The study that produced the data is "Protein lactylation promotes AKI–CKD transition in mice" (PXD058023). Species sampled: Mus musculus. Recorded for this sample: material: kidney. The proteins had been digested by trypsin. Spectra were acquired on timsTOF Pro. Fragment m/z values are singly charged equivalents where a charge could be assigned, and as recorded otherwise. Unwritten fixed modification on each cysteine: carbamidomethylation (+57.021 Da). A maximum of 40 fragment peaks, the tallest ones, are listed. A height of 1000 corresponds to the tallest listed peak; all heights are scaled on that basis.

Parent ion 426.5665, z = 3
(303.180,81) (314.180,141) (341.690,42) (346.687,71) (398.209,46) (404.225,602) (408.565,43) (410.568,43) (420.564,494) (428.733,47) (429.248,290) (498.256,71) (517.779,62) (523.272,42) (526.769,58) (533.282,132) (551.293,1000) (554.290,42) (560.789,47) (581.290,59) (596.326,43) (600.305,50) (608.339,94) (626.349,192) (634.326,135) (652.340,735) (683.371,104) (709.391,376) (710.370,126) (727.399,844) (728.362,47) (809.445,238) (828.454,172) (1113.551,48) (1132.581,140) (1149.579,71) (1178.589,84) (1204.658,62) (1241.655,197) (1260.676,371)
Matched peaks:
* 303.180 = y2 +QR
* 404.225 = y3 +T
* 551.293 = y4 +F
* 652.340 = y5 +T
* 498.256 = y7²⁺ +EK[hydroxyisobutyryl]
* 526.769 = y8²⁺ +G
* 1149.579 = y9 +P
* 626.349 = b5
* 727.399 = b6 +T
* 533.282 = y4-H2O
* 634.326 = y5-H2O
* 608.339 = b5-H2O
* 709.391 = b6-H2O
* 710.370 = b6-NH3
* 428.733 = b7-H2O²⁺
* 420.564 = p-H2O³⁺
Rank 1: KPGEK[hydroxyisobutyryl]TFTQR
ID confidence: 0.85
Competing matches: -
Chemical formula: C56H92N16O18
Precursor mass error: +0.1 ppm
Share of listed intensity explained: 67%
Backbone bonds with an ion: 7 of 9
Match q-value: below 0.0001
Protein: Non-POU domain-containing octamer-binding protein (Nono, Q99K48)
Location: 66-75
Organism: Mus musculus
Residues whose order the peaks leave open: E4-K5, Q9-R10